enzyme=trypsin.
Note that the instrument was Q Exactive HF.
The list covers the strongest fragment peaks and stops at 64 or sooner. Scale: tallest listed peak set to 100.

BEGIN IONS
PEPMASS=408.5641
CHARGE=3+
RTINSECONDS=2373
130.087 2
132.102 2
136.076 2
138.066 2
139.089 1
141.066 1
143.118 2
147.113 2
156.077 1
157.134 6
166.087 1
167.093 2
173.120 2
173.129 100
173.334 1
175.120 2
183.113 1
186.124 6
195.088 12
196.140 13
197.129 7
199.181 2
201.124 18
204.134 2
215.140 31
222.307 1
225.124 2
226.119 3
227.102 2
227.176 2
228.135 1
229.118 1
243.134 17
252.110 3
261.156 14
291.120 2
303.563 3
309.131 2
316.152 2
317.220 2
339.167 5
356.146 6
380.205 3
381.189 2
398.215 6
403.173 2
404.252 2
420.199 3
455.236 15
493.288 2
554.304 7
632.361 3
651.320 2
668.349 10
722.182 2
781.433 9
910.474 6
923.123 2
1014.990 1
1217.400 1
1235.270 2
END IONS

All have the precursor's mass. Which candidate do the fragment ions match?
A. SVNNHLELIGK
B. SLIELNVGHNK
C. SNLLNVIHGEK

Answer B: SLIELNVGHNK. Ion types: b and y; matched: 3 for A, 9 for B and 2 for C.

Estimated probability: 0.99
Labelled peaks:
- 147.113: y1+
- 261.156: y2+
- 398.215: y3+
- 455.236: y4+
- 554.304: y5+
- 668.349: y6+
- 781.433: y7+
- 910.474: y8+
- 201.124: b2+
- 130.087: y1-NH3+
- 380.205: y3-H2O+
- 381.189: y3-NH3+
- 651.320: y6-NH3+
- 183.113: b2-H2O+
- 173.129: a2+
- 167.093: int. GH-CO
- 195.088: int. GH
- 199.181: int. LI-CO
- 215.140: int. IE-CO
- 225.124: int. IE-H2O
- 227.176: int. LI
- 228.135: int. LN
- 243.134: int. IE
- 252.110: int. HN
- 309.131: int. GHN